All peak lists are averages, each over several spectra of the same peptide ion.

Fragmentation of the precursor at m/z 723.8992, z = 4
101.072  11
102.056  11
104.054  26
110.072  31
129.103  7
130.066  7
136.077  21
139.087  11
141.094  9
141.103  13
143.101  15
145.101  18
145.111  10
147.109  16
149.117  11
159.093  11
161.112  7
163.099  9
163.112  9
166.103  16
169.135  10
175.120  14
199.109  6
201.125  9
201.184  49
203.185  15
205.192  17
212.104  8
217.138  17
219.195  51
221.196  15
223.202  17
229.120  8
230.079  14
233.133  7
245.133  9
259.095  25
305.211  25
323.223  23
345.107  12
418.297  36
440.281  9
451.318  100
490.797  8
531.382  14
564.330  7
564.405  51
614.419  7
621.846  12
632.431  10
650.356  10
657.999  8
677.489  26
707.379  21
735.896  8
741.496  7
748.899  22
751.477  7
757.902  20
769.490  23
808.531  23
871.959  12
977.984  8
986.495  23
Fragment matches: [(451.318, "y1 +K[iTRAQ8plex]"), (564.405, "y2 +I"), (677.489, "y3 +L"), (808.531, "y4 +M"), (418.297, "b1 +[iTRAQ8plex]-I"), (531.382, "b2 +I"), (632.431, "b3 +T"), (769.490, "b4 +H"), (490.797, "b6^2+ +PN"), (564.330, "b7^2+ +F"), (621.846, "b8^2+ +N[Deamidated]"), (650.356, "b9^2+ +G"), (707.379, "b10^2+ +N"), (757.902, "b11^2+ +T"), (871.959, "b13^2+ +LD"), (986.495, "b15^2+ +ND"), (614.419, "b3-H2O"), (751.477, "b4-H2O"), (748.899, "b11-H2O^2+"), (977.984, "b15-NH3^2+"), (741.496, "a4"), (201.125, "int(LD-CO)"), (212.104, "int(PN)"), (217.138, "int(IM-CO)"), (229.120, "int(LD)"), (230.079, "int(DN)"), (245.133, "int(IM)"), (345.107, "int(DND)"), (104.054, "M immonium"), (110.072, "H immonium"), (305.211, "whole tag")]
What it could be:
  [iTRAQ8plex]-IITHPNFN[Deamidated]GNTLDNDIMLIK[iTRAQ8plex] (very strong, 98%)
Modified residues: an iTRAQ 8-plex tag on the N-terminus, deamidation on N8 and an iTRAQ 8-plex tag on K20 | Elemental formula: C115[13C]14H210N32[15N]2O38S | Calculated monoisotopic mass: 2891.5676 Da | Matched intensity: 55% | Backbone bonds with an ion: 16 of 19 | Order taken from the database: P5-N6, L12-D13, N14-D15

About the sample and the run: Sampled organism(s): Escherichia coli. The data were collected using HCD fragmentation.